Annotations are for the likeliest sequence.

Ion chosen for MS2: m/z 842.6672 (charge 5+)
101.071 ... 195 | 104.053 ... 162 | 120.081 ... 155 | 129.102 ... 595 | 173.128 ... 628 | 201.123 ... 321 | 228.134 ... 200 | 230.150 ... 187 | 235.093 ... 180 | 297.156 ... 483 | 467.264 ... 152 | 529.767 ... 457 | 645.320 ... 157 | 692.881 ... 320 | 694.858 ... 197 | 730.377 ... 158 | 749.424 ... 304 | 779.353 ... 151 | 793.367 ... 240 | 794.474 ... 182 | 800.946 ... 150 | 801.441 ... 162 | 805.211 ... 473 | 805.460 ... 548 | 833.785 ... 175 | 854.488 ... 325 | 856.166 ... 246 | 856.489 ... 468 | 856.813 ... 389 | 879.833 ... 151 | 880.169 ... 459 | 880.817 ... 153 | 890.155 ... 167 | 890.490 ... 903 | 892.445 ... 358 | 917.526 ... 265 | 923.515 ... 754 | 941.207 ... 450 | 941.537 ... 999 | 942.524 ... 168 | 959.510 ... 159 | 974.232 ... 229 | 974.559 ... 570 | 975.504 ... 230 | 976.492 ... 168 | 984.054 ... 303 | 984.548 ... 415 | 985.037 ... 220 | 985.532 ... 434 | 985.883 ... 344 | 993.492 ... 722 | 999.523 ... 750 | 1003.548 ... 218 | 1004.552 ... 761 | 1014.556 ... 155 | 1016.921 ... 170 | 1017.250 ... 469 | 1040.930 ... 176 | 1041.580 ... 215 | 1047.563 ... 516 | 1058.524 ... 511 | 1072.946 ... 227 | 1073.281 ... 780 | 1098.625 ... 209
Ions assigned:
- imm(Q), 101.071
- a2, 173.128
- b2, 201.123
- a3, 230.150
- int PAQ, 297.156
- int PAQVA, 467.264
- b12++, 645.320
- y13++, 692.881
- b13++, 694.858
- b14++, 730.377
- y14++, 749.424
- b7, 779.353
- y16++, 854.488
- y25+++, 879.833
- y25+++ isotope, 880.169
- b8, 892.445
- y26+++, 917.526
- y27+++, 941.207
- y27+++ isotope, 941.537
- b27+++, 942.524
- y28+++, 974.232
- y28+++ isotope, 974.559
- y19++, 984.054
- y19++ isotope, 984.548
- b9, 993.492
- y9, 999.523
- y29+++, 1016.921
- y29+++ isotope, 1017.250
- y31+++, 1072.946
- y31+++ isotope, 1073.281
- y21++, 1098.625
Sequence: TVGDKYDITPAQVALAWAITKGTTPIIGVTKPSQVQDAVR (prob. 0.90)
Molecular formula: C189H310N50O58 | Matched intensity: 51% | Bonds covered: 15 of 39 | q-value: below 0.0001 | Source protein: Aldo/keto reductase (Amuc_1807, B2UN14) | Taxon: Akkermansia muciniphila

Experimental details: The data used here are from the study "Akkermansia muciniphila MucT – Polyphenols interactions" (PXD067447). The sample comes from Akkermansia muciniphila ATCC BAA-835. Recorded for this sample: strain: MucT (ATCC BAA-835); material: cells; medium: basal medium; treatment: vehicle control; time: 12 h. Digest: trypsin. The peptide ions were fragmented by HCD; the mass spectrometer was Orbitrap Exploris 480.